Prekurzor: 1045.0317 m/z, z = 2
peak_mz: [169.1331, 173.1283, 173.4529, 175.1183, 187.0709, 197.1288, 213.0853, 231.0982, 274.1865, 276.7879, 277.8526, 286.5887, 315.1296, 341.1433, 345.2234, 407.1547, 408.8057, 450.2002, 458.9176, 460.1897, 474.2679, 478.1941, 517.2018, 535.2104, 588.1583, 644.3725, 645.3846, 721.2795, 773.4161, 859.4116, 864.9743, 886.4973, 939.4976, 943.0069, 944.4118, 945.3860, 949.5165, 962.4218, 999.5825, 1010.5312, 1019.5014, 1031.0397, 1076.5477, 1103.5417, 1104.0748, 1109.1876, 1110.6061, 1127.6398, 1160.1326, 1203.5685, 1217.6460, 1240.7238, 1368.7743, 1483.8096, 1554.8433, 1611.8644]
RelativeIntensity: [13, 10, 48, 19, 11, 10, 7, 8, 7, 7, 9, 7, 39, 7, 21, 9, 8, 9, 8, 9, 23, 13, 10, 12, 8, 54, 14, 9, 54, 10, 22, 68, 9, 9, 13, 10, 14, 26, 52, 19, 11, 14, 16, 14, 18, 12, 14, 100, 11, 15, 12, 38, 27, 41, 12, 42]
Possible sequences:
- GEQYGADQIQILEGLEAVR (0.99)
Mods: none
Chemical formula: C90H145N25O32
Monoisotopic mass: 2088.0487 Da
Mass error: +0.0 ppm
Share of listed intensity explained: 67%
Peaks accounted for:
- y1, 175.1183
- y2, 274.1865
- y3, 345.2234
- y4, 474.2679
- y6, 644.3725
- y7, 773.4161
- y8, 886.4973
- y9, 999.5825
- y10, 1127.6398
- y11, 1240.7238
- y12, 1368.7743
- y13, 1483.8096
- y14, 1554.8433
- y15, 1611.8644
- b2, 187.0709
- b3, 315.1296
- b4, 478.1941
- b5, 535.2104
- b7, 721.2795
- b9, 962.4218
- b11, 1203.5685
- y10-NH3, 1110.6061
- b5-H2O, 517.2018
- b9-H2O, 944.4118
- b9-NH3, 945.3860
- a4, 450.2002
- internal-YGAD, 407.1547

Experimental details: The sample: material: cell lysate; treatment: vehicle (DMSO); time: 4 h. The enzyme used for digestion was trypsin. The measurements were made on Orbitrap Fusion.